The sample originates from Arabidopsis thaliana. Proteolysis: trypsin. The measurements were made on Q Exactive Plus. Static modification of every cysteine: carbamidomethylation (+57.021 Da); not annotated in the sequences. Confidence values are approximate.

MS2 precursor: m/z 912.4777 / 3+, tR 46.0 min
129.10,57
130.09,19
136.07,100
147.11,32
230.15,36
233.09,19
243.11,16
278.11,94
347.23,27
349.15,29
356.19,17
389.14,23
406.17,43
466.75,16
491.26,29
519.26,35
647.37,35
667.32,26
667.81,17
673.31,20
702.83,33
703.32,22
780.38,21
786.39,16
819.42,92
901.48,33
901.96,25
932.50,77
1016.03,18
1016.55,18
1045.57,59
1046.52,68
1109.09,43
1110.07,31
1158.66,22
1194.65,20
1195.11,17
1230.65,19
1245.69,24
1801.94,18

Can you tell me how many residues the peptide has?
Its length is 26 residues.

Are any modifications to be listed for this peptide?
Negative.

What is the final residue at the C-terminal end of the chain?
Lysine, i.e. K.

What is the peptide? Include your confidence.
YNAGISVTKPDACLSIILGDKGDSLK
Estimated probability: 99%
Competing matches: none found

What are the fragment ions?
ion	m/z
y1-H2O	129.10
y1-NH3	130.09
imm(Y)	136.07
y1	147.11
TK internal	230.15
NAG internal	243.11
b2	278.11
y3	347.23
b3	349.15
NAGI internal	356.19
b4-NH3	389.14
b4	406.17
y9^2+	466.75
a5	491.26
b5	519.26
y6	647.37
b15-H2O^2+	780.38
y8	819.42
y17^2+	901.48
y9	932.50
y19^2+	1016.03
b21^2+	1109.09
y11	1158.66
b23^2+	1195.11
y12	1245.69
y17	1801.94

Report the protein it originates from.
Mitochondrial outer membrane protein porin 2 (VDAC2, Q9FJX3), residues 158 to 183; number of other genes with the same peptide: 2.

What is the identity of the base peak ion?
m/z 136.07 = imm(Y); the immonium ion of tyrosine.